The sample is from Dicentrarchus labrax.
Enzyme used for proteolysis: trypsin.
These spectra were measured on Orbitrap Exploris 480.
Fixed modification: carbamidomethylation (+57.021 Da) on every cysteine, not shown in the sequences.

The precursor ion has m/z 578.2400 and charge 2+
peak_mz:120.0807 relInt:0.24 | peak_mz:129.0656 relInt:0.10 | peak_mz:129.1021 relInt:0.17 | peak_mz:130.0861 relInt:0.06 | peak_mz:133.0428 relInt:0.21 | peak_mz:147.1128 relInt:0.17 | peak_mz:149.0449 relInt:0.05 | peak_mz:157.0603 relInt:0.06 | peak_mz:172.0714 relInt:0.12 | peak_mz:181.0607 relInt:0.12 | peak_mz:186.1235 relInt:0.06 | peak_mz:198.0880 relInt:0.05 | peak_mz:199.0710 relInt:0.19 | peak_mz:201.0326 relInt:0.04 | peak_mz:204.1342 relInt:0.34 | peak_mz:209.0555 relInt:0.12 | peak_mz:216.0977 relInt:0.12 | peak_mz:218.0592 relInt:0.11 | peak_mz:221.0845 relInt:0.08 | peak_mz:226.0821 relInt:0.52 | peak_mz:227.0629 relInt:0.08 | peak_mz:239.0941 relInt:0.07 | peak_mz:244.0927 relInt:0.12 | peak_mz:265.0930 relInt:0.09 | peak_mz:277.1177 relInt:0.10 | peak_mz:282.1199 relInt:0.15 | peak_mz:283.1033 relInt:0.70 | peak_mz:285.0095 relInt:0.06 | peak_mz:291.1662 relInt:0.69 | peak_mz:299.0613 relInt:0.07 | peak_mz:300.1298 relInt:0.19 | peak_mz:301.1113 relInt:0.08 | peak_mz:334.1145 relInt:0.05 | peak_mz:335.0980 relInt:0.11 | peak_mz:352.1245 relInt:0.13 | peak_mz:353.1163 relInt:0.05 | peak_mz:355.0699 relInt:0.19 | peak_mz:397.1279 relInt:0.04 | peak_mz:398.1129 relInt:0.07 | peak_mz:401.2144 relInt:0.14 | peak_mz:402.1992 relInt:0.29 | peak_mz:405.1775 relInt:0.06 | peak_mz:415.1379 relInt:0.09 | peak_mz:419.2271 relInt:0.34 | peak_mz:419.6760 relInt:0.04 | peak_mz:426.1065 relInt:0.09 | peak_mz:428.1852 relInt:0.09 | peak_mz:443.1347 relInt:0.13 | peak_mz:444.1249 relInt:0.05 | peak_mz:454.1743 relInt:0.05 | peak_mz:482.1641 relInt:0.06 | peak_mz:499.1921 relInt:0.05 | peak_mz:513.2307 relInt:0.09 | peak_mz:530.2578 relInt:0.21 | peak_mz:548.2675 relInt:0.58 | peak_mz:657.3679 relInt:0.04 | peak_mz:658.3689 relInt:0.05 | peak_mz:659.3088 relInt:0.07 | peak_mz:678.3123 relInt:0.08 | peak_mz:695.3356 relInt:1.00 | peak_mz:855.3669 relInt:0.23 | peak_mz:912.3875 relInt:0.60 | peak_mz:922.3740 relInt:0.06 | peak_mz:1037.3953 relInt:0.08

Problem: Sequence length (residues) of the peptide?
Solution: 10 residues long.

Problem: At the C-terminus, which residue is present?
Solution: Lysine (K).

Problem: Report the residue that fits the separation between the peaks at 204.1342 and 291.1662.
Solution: The residue matching the gap of 87.0320 is serine (S), residue mass 87.0320.

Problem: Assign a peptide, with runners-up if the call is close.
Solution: ENGCFEQSGK
Chance of being right: 99%

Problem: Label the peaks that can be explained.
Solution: 120.0807 is Imm-F, 129.1021 is y(1)-H2O, 130.0861 is y(1)-NH3, 133.0428 is Imm-C(cam), 147.1128 is y(1), 172.0714 is int(NG), 186.1235 is y(2)-H2O, 204.1342 is y(2), 216.0977 is a(2), 218.0592 is int(GC), 226.0821 is b(2)-H2O, 227.0629 is b(2)-NH3, 244.0927 is b(2), 277.1177 is int(FE), 283.1033 is b(3)-H2O, 291.1662 is y(3), 301.1113 is b(3), 401.2144 is y(4)-H2O, 402.1992 is y(4)-NH3, 405.1775 is int(FEQ), 419.2271 is y(4), 419.6760 is y(7)-NH3²⁺, 428.1852 is y(7)²⁺, 443.1347 is b(4)-H2O, 530.2578 is y(5)-H2O, 548.2675 is y(5), 678.3123 is y(6)-NH3, 695.3356 is y(6), 855.3669 is y(7), 912.3875 is y(8)

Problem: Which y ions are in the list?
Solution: y1, y2, y3, y4, y5, y6, y7 and y8.

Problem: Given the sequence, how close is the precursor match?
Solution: Error -0.7 ppm vs. calculated m/z 578.2404.